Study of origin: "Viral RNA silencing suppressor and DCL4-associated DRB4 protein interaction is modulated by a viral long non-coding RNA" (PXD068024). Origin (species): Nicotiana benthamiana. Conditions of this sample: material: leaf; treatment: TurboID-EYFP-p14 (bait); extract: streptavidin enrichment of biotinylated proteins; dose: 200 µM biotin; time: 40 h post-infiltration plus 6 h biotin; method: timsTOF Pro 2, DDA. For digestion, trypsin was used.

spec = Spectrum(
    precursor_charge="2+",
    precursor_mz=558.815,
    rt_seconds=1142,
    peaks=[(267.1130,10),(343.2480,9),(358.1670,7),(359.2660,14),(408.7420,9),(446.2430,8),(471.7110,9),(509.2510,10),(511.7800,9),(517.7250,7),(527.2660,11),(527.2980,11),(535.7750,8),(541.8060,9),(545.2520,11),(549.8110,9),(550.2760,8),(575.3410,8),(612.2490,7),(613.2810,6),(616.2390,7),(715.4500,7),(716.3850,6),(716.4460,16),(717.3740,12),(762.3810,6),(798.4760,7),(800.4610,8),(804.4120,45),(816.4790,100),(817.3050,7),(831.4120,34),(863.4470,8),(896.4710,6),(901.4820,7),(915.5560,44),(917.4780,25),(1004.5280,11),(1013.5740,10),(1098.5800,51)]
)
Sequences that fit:
#1 NSVTNEIVIK (strong)
Modified residues: none; Cleavages seen: 3 of 9; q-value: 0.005; Stretches of unproven order: N1-S2, T4-I7, V8-K10
Fragment annotation: [(359.2660, "y3"), (408.7420, "y7^2"), (549.8110, "precursor-H2O^2"), (798.4760, "y7-H2O"), (816.4790, "y7"), (915.5560, "y8")]